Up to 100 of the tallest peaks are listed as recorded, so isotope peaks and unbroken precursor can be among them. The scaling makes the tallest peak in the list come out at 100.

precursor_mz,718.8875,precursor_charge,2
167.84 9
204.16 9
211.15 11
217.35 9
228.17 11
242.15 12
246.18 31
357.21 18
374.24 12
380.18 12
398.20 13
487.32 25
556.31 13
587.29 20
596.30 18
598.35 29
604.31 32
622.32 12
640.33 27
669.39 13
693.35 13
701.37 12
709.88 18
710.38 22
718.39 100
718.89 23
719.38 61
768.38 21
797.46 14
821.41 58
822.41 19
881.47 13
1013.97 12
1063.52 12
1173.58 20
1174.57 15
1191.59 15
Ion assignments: y(2)+ = 246.18 | y(5)+ = 640.33 | y(4)+ = 487.32 | prec++ = 718.89 | prec-NH3++ = 710.38 | y(6)+ = 768.38 | b(10)-H2O+ = 1173.58 | b(10)-H2O++ = 587.29 | b(3)+ = 357.21 | b(10)++ = 596.30 | prec-H2O++ = 709.88 | b(10)+ = 1191.59 | b(10)-H2O+ 13C = 1174.57 | b(7)+ = 797.46 | b(6)+ = 669.39 | b(5)+ = 556.31 | y(7)+ = 881.47 | internal QL = 242.15 | y(5)-H2O+ = 622.32 | y(3)+ = 374.24 | b(2)+ = 228.17 | b(2)-NH3+ = 211.15
Peptide call: KVEAQLQELQVK with an aluminium ion in place of three protons (+23.958 Da); the site is not settled (90%)
Protein match: Myosin-9 (MYH9, P35579)

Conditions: Source organism: Homo sapiens. The sample: strain: HEK293T; material: cells; genotype: overexpression of GFP-USF2; treatment: GFP-Trap pull-down (bait GFP-USF2); extract: GFP-Trap eluate. Digestion was done with trypsin. The mass spectrometer used was Orbitrap Exploris 240, with HCD as the fragmentation method.